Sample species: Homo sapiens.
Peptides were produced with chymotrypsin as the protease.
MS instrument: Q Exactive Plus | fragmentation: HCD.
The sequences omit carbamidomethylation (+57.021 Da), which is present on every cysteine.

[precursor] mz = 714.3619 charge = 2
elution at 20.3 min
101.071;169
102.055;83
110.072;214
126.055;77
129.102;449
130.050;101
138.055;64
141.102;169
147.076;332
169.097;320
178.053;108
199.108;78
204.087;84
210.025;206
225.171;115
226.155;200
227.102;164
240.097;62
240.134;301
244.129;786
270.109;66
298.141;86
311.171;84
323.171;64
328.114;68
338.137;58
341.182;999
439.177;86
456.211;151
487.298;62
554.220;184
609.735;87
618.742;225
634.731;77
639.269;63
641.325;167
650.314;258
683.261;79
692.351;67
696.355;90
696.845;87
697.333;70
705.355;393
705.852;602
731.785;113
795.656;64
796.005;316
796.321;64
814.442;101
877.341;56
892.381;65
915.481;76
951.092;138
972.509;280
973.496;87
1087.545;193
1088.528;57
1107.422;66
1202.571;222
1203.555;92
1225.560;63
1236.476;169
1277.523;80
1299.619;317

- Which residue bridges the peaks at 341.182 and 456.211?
  The gap is 115.029, which matches aspartate (D), residue mass 115.027.

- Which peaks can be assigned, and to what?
  y(1) +Q 147.076
y(4) +RIA 487.298
y(7) +TPE 814.442
y(8) +T 915.481
y(9) +G 972.509
y(10) +D 1087.545
y(11) +D 1202.571
y(12) +P 1299.619
y(12)++ 650.314
b(2) +KP 226.155
b(3) +D 341.182
b(4) +D 456.211
b(12)++ 641.325
y(1)-NH3 130.050
b(3)-H2O 323.171
precursor-H2O++ 705.355
precursor-NH3++ 705.852
TP internal 199.108
PE internal 227.102
PDD internal 328.114
immonium Q 101.071
immonium E 102.055

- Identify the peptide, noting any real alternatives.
  - KPDDGTTPERIAQ, 0.99

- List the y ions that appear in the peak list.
  y1, y4, y7, y8, y9, y10, y11 and y12.

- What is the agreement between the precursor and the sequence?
  By calculation the m/z is 714.3599, which means an error of +2.8 ppm.